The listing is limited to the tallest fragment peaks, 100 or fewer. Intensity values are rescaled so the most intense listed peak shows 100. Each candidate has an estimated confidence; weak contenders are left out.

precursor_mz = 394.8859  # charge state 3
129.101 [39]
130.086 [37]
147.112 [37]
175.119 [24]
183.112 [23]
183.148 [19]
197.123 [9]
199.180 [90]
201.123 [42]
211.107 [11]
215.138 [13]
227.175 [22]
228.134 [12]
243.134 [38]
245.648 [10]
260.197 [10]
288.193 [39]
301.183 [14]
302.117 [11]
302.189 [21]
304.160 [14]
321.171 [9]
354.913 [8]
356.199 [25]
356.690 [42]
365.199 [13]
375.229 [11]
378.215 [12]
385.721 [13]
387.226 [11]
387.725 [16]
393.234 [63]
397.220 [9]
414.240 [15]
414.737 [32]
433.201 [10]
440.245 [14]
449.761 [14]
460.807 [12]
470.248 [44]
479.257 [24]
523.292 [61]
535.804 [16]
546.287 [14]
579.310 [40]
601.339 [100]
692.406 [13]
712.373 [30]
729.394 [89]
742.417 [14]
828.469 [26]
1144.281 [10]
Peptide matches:
  HFRPVLEER - 90%
Modified residues: none | Error: +4.5 ppm | Cleavages seen: 6 of 8 | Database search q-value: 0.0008 | From protein: NADH dehydrogenase [ubiquinone] flavoprotein 1, mitochondrial (Ndufv1, A0A8C2MFK9) | Protein positions: 441-449 | Protein's organism: Cricetulus griseus | Observed mass: 1181.636 Da
Identified fragments: y8++ (523.292), y1 (175.119), y2 (304.160), y4 (546.287), y7++ (449.761), b7++ (440.245), y3 (433.201)

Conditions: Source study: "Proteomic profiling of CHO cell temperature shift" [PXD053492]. Sample origin: Cricetulus griseus. Conditions of this sample: strain: CHO-K1 (monoclonal antibody producing); material: cells; medium: SFM-II; treatment: temperature shift to 31 °C. The protease used was trypsin. Acquisition: HCD on Orbitrap Eclipse.